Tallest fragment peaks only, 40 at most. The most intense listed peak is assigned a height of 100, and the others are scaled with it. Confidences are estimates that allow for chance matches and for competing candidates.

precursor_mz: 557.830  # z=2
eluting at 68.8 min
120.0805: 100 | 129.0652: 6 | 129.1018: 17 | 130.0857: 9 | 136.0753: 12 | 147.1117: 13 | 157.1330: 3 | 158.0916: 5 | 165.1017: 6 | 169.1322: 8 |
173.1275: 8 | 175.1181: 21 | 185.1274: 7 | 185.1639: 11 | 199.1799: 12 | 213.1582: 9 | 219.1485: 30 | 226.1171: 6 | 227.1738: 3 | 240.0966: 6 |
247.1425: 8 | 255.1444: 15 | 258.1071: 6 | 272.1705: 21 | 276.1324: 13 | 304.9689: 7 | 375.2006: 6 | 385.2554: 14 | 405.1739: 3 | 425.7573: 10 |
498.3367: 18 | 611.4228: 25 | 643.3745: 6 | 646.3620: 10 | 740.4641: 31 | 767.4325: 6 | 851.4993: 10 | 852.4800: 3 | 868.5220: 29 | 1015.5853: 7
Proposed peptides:
  VFQELLLPR, probability 99%
Elemental formula: C53H87N13O13
Calculated mass: 1113.6546 Da
Matched intensity: 73%
Bonds covered: 8 of 8
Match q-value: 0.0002
From protein: Serine/threonine-protein kinase ATR (Atr, Q9JKK8)
What each peak is: 120.0805: imm F; 158.0916: y1-NH3; 175.1181: y1; 199.1799: internal-LL-CO; 219.1485: a2; 227.1738: internal-LL; 240.0966: internal-QE-H2O; 247.1425: b2; 255.1444: y2-NH3; 258.1071: internal-QE; 272.1705: y2; 276.1324: internal-FQ; 375.2006: b3; 385.2554: y3; 405.1739: internal-FQE; 425.7573: y7-H2O++; 498.3367: y4; 611.4228: y5; 740.4641: y6; 851.4993: y7-NH3; 868.5220: y7; 1015.5853: y8

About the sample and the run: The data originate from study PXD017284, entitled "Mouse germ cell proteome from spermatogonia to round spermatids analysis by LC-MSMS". The specimen is from Mus musculus. Experimental condition: material: male germ cells; fraction: fraction 5. The protease here was trypsin. The instrument was Q Exactive HF, and the fragmentation method was HCD.